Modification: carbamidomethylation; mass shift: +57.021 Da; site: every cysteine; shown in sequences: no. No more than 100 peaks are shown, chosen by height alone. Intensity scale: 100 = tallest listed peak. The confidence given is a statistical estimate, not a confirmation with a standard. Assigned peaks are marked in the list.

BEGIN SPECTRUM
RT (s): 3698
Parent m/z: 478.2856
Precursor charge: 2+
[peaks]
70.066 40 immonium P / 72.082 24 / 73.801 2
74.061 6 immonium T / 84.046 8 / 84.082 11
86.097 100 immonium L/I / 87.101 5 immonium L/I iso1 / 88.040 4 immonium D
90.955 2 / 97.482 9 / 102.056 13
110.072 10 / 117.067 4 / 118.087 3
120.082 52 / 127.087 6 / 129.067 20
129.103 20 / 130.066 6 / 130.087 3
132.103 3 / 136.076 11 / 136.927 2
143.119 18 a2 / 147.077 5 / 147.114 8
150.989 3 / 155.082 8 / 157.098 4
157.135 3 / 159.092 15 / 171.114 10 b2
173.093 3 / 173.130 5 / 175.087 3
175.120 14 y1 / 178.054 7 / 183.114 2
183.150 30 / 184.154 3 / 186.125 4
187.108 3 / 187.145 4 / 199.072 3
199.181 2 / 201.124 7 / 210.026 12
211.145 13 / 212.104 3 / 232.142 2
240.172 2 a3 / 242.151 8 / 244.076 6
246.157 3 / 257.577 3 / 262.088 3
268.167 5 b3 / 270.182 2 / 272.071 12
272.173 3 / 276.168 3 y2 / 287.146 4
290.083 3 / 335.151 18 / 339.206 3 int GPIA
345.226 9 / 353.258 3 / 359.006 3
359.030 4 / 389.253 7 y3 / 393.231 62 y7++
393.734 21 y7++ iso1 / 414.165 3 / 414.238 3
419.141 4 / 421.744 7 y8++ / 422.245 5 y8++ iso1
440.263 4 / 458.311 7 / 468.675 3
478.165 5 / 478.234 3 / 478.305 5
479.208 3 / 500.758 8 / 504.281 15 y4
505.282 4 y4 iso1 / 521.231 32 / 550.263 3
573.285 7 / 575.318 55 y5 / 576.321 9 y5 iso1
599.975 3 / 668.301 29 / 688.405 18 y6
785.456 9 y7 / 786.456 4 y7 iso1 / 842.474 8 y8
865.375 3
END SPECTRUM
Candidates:
  LGPIADITR, probability 99%
PTMs: none; Chemical formula: C42H74N12O13; Precursor error: +7.1 ppm; Explained intensity: 43%; Bonds covered: 8 of 8; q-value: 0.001; Cleavage: one end was not made by the enzyme

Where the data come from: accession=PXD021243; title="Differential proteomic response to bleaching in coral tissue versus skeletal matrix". The sample: organism: Montipora capitata; material: skeletal matrix; treatment: non-bleached. Cleavage enzyme: trypsin. Acquired on Q Exactive with HCD.